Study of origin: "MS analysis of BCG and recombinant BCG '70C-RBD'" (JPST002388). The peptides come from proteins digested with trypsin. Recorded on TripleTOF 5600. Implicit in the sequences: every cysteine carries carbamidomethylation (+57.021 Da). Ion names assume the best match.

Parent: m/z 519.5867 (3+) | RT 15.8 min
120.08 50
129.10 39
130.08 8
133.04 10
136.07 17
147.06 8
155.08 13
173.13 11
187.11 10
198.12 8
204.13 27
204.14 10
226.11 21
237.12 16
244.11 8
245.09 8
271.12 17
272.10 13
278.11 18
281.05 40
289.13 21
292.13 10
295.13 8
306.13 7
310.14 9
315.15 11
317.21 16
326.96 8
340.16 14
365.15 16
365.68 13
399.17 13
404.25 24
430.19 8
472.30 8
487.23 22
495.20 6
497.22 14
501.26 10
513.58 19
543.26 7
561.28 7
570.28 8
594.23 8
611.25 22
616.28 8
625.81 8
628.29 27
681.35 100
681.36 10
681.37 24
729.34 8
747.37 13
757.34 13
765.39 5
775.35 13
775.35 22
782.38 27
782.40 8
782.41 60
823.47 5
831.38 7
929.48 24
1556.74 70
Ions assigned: y1-NH3 130.08 | Y immonium 136.07 | y2-NH3 187.11 | y2 204.13 | b2-NH3 272.10 | b2 289.13 | b6-NH3(2+) 306.13 | y3 317.21 | int PGAN 340.16 | int YNS 365.15 | y4 404.25 | b8-NH3(2+) 430.19 | int PGANF 487.23 | b5-NH3 497.22 | y5-NH3 501.26 | precursor-H2O(3+) 513.58 | b6-NH3 611.25 | y12-H2O(2+) 625.81 | b6 628.29 | y6 681.36 | b7-H2O 757.34 | y7-NH3 765.39 | b7 775.35 | y7 782.41 | y8 929.48 | precursor 1556.74
Top candidate: CKPGANFTYNSIGK
Confidence: high, 99%
Calculated monoisotopic mass: 1555.7453 Da
Bond coverage: 7 of 13
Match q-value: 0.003
Specificity: one end was not made by the enzyme
Residues the ladder does not order: C1-K2, P3-N6, Y9-N10, G13-K14